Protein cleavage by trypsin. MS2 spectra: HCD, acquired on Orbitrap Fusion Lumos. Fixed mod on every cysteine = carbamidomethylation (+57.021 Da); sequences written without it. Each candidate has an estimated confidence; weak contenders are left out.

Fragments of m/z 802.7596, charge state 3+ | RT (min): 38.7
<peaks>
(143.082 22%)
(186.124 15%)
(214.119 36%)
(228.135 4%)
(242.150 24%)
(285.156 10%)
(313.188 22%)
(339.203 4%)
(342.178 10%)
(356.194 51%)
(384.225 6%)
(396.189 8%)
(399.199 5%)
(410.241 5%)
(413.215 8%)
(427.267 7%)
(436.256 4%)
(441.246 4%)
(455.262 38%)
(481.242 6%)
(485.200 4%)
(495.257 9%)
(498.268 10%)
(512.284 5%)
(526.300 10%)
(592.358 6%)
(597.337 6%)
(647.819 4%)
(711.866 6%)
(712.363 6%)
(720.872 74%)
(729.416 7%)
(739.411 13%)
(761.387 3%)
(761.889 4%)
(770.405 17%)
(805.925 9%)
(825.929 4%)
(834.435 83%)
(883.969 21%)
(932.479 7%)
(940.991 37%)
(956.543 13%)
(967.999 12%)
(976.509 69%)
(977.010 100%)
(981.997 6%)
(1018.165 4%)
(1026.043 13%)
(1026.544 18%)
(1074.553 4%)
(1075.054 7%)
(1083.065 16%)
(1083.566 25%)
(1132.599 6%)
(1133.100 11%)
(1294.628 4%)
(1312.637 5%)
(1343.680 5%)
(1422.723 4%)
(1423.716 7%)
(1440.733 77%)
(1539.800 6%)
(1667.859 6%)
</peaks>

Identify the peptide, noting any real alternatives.
[Carbamyl]-VVNVANVGAVPSGQDNIHRFAAK (prob. 90%)

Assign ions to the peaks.
y4 at 436.26, y5 +R at 592.36, y6 +H at 729.42, y8 +NI at 956.54, y12 at 1343.68, y13 +P at 1440.73, y13²⁺ at 720.87, y14 +V at 1539.80, y14²⁺ at 770.41, y15²⁺ +A at 805.93, y16 +G at 1667.86, y16²⁺ at 834.44, y17²⁺ +V at 883.97, y18²⁺ +N at 940.99, y19²⁺ +A at 976.51, y20²⁺ +V at 1026.04, y21²⁺ +N at 1083.07, y22²⁺ +V at 1132.60, b1 +[Carbamyl]-V at 143.08, b2 +V at 242.15, b3 +N at 356.19, b4 +V at 455.26, b5 +A at 526.30, b7 +NV at 739.41, y13-H2O at 1422.72, y13-NH3 at 1423.72, y13-H2O²⁺ at 711.87, y13-NH3²⁺ at 712.36, y14-NH3²⁺ at 761.89, y16-NH3²⁺ at 825.93, y18-NH3²⁺ at 932.48, y19-NH3²⁺ at 968.00, y21-NH3²⁺ at 1074.55, b19-H2O²⁺ at 977.01, a4 at 427.27, internal VN-CO at 186.12, internal VN at 214.12, internal NI at 228.14, internal NVA at 285.16, internal VNV at 313.19, internal ANVG at 342.18, internal VNVA at 384.23, internal NVAN at 399.20, internal PSGQD at 485.20, y20²⁺ isotope at 1026.54, y21-NH3²⁺ isotope at 1075.05, y21²⁺ isotope at 1083.57, y22²⁺ isotope at 1133.10

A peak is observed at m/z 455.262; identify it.
The peak at m/z 455.262 is the ion b4, which here means the first 4 residues (VVNV), charge 1+.

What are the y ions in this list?
y4, y5, y6, y8, y12, y13, y14, y15, y16, y17, y18, y19, y20, y21 and y22.

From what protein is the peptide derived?
AP-3 complex subunit beta-1 (AP3B1, O00203, Homo sapiens), residues 1026 to 1048.

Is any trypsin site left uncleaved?
1 missed: after R19.